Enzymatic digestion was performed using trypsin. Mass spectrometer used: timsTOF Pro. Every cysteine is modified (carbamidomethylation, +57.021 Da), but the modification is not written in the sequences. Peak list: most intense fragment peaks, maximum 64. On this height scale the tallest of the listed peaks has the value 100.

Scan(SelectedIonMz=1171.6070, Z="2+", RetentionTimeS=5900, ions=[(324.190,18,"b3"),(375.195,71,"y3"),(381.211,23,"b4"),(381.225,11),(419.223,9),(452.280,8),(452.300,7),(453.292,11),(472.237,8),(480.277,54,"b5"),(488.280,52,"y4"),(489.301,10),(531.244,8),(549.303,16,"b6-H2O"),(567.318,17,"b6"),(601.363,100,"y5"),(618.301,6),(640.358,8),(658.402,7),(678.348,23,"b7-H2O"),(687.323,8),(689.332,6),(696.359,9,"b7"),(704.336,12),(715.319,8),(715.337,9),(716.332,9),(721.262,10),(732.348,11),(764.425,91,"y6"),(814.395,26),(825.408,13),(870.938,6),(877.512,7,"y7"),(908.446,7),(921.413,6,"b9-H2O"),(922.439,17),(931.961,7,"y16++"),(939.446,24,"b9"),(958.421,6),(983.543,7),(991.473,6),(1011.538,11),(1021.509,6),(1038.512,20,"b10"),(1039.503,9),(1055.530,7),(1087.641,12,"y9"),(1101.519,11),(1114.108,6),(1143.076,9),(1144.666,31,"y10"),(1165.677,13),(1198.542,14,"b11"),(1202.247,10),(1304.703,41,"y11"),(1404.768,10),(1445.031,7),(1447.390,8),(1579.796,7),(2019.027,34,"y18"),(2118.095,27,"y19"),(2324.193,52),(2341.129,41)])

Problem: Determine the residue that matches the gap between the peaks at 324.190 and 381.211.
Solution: Peak-to-peak difference 57.021; matches glycine (G), residue mass 57.021.

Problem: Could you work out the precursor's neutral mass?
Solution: First m/z − 1.00728, then × 2: 2341.199 Da.

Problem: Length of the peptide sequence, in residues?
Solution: Peptide length = 21 residues.

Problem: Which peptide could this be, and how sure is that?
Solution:
- (pyro)-QLVGVSEQDVCGPLLYLINNK	firm, 99%

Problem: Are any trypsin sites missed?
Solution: Missed sites: 0.

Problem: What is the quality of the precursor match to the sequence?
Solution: That is an error of +0.3 ppm, since the calculated m/z is 1171.6067.

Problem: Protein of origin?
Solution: Complement C3-like (LOC110514149, A0A8K9XYJ8, Oncorhynchus mykiss), residues 1186 to 1206 (not unique: other genes encoding it, 2).

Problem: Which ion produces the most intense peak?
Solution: The m/z 601.363 peak is y5, meaning the last 5 residues (LINNK), charge 1+.